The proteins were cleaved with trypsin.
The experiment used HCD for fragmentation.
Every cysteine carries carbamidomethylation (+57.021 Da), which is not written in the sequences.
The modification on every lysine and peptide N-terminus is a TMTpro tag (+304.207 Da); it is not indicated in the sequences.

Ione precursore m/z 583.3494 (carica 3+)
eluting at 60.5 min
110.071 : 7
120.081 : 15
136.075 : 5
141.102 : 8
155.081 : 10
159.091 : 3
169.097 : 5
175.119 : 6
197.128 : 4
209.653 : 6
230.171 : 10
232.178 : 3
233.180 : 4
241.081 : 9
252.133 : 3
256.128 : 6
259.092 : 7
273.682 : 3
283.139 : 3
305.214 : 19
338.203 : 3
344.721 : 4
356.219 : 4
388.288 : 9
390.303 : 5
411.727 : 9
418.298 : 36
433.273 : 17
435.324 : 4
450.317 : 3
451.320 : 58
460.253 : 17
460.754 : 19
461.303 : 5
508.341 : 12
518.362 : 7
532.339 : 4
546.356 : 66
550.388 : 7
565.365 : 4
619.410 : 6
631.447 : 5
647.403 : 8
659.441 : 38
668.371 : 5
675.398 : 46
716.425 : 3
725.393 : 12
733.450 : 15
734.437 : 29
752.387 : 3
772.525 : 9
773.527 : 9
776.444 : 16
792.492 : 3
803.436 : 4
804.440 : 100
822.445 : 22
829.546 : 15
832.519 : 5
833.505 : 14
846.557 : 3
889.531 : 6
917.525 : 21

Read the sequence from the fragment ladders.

At charge 3+, a precursor m/z of 583.3494 gives a neutral mass of 1747.026 Da.

We read the y series from the C-terminus, starting from water plus a proton (19.018):
y1 451.320: +432.302 = K(+304.21)
y2 508.341: +57.021 = G
y3 668.371: +160.030 = C(+57.02)
y4 725.393: +57.022 = G
y5 822.445: +97.052 = P
Remaining mass between the last y ion and MH+: 925.59 = an unassigned stretch

Starting from a proton (1.007), the b series reads from the N-terminus:
b 433.273: +432.266 = a gap that fits Q, or A + G, after taking off the terminal +304.21 (order open)
b 546.356: +113.083 = L/I
b 659.441: +113.085 = L/I
b 772.525: +113.084 = L/I
b 829.546: +57.021 = G

Joining the ladders at b 829.546 and y 822.445: 97.05 = P

Sequence with mass gaps: [432.266 Da]LLLGPPGCGK. Mass does not tell L from I, so L stands for either.

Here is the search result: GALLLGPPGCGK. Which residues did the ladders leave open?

The gap of 432.266 is (+304.21)-GA, calculated 432.266.
Whole peptide: calculated 1747.031 Da, measured 1747.026.

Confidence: confident, 99%
Annotated peaks: 546.36 = b3; 451.32 = y1; 659.44 = b4; 822.45 = y5; 305.21 = whole tag; 460.75 = y6 2+ isotope; 460.25 = y6 2+; 433.27 = b2; 829.55 = b6; 725.39 = y4; 508.34 = y2; 411.73 = y5 2+; 772.53 = b5; 518.36 = a3; 668.37 = y3; 631.45 = a4; 252.13 = internal-GPP